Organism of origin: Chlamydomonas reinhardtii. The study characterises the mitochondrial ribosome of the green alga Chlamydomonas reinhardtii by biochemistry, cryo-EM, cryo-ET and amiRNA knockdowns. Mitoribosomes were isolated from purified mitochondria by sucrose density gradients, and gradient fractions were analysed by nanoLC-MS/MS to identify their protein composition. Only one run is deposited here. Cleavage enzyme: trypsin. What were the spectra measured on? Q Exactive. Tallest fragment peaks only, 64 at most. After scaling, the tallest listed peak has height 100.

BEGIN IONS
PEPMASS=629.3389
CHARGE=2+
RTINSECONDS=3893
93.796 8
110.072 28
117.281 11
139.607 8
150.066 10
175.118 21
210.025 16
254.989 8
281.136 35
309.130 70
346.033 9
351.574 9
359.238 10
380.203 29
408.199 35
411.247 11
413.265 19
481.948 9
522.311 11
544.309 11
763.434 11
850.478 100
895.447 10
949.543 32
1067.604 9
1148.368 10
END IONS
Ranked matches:
  GGGHVSQIYALR (99%)
Mods: none; Formula: C55H88N18O16; Calculated mass: 1256.6626 Da; Matched intensity: 69%; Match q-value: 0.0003; Source protein: Small ribosomal subunit protein uS9c (CHLRE_13g573351v5, A8HSU7)
Peak identities: 110.072 (imm. H), 175.118 (y_1), 281.136 (a_4), 309.130 (b_4), 359.238 (y_3), 380.203 (a_5), 408.199 (b_5), 763.434 (y_6), 850.478 (y_7), 949.543 (y_8)